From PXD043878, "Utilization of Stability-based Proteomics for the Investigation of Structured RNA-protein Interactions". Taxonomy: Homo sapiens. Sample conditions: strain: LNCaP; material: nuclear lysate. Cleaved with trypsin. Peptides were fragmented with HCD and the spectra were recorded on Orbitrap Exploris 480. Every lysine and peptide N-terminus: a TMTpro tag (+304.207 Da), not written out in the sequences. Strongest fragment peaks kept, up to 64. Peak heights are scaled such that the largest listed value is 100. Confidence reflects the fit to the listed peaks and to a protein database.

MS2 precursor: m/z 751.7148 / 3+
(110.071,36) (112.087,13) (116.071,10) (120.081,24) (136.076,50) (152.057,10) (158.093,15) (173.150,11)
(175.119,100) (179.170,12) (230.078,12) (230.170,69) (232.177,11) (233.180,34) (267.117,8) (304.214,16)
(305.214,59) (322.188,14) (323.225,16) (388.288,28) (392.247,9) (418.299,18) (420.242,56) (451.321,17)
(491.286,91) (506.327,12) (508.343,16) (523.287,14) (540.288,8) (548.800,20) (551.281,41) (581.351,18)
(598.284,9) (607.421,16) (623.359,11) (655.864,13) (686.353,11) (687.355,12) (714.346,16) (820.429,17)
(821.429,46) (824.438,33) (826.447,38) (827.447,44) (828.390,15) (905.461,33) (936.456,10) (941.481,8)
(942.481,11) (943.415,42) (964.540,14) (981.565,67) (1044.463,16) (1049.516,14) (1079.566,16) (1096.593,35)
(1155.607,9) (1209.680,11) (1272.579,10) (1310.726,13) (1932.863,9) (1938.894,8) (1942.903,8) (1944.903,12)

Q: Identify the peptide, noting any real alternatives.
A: DMYNDTLN[+0.9840]GSTEKR
Estimated probability: 99%
Other candidates: n/a

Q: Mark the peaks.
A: 175.119 (y1+); 607.421 (y2+); 304.214 (y2++); 981.565 (y6+); 491.286 (y6++); 1096.593 (y7+); 548.800 (y7++); 1209.680 (y8+); 1310.726 (y9+); 655.864 (y9++); 420.242 (b1+); 551.281 (b2+); 714.346 (b3+); 828.390 (b4+); 943.415 (b5+); 1044.463 (b6+); 1272.579 (b8+); 158.093 (y1-NH3+); 964.540 (y6-NH3+); 1079.566 (y7-NH3+); 540.288 (y7-NH3++); 392.247 (a1+); 523.287 (a2+); 686.353 (a3+); 230.078 (internal ND); 112.087 (imm R-NH3); 136.076 (imm Y); 305.214 (cleaved tag)